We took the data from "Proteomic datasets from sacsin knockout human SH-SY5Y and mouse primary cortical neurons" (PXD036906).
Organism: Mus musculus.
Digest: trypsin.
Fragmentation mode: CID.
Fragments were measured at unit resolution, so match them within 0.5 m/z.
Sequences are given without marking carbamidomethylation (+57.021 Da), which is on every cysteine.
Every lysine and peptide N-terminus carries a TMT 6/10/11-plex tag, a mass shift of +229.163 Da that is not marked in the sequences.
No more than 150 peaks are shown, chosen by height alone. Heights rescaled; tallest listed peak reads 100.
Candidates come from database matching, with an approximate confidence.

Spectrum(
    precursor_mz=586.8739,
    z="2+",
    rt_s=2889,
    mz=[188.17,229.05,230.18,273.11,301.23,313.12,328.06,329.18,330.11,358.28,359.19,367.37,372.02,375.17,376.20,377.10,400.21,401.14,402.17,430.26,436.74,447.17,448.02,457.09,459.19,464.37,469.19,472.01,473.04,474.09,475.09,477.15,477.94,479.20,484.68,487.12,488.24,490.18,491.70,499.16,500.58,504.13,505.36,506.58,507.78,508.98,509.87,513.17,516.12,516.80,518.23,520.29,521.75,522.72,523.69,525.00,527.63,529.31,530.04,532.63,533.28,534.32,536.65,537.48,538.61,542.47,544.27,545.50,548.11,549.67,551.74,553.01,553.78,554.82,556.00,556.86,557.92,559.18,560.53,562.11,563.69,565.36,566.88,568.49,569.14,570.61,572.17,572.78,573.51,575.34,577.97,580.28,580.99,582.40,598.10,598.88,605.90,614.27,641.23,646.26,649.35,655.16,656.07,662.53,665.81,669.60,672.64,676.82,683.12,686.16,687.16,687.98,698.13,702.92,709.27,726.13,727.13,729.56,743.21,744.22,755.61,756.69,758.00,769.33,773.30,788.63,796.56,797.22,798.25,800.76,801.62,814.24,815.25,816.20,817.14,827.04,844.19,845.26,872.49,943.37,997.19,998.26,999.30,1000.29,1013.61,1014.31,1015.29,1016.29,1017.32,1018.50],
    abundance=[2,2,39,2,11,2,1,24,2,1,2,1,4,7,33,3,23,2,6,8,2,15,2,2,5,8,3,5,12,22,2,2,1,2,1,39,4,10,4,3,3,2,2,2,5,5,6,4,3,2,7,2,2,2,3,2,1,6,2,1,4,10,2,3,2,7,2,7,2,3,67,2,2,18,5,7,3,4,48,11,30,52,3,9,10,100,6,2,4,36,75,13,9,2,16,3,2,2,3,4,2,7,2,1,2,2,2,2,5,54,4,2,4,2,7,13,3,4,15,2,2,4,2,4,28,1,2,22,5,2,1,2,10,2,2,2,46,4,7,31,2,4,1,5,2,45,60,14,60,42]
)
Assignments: 376.20 is y1 +K, 490.18 is y2 +N, 686.16 is y4 +PV, 773.30 is y5 +S, 844.19 is y6 +A, 329.18 is b1 +V, 400.21 is b2 +A, 487.12 is b3 +S, 683.12 is b5 +PV, 797.22 is b6 +N, 473.04 is y2-17, 469.19 is b3-18, 301.23 is a1, 459.19 is a3, 577.97 is precursor-18^2, 377.10 is y1 M+1, 401.14 is b2 M+1, 488.24 is b3 M+1, 687.16 is y4 M+1, 798.25 is b6 M+1, 845.26 is y6 M+1
Suggested sequence: VASPVNK
Confidence: 80%
Not ruled out: none